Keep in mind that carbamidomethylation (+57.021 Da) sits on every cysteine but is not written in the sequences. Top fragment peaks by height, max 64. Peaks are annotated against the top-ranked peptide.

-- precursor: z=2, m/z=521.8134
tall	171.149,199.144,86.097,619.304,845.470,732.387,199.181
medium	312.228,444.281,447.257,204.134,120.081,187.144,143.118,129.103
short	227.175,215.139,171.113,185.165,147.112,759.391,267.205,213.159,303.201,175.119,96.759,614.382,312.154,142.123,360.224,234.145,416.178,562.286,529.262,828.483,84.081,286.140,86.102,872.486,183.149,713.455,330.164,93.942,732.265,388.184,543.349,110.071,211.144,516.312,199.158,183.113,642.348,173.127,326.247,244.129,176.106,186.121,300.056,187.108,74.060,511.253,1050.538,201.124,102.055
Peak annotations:
y1 +K 147.11
y2 +S 234.15
y4 +PI 444.28
y5 +V 543.35
y6 +A 614.38
y7 +V 713.46
y8 +D 828.48
b2 +IT 215.14
b3 +D 330.16
y1-H2O 129.10
b3-H2O 312.15
a2 187.14
internal-DVA 286.14
immonium T 74.06
immonium K-NH3 84.08
immonium L/I 86.10
Peptide call: ITDVAVPISK (confidence 0.99)
PTMs: none
Formula: C47H83N11O15
Monoisotopic mass: 1041.6070 Da
Precursor mass error: +5.0 ppm
Precursor neutral mass: 1041.612 Da
Order not fixed by the main ion series: I1-T2, P7-I8
Likely interfering peptide: VVLIGDSGVGK/2 at m/z 522.31, with b2 199.14, y2 204.13, y3 303.20, b3 312.23, y4 360.22, y5 447.26, y6 562.29, y7 619.30, y8 732.39, y9 845.47

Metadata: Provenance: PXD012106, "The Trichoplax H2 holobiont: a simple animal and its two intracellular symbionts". Sample origin: Trichoplax sp. H2. Digested with trypsin. Instrument used: Q Exactive. Fragmentation used: HCD.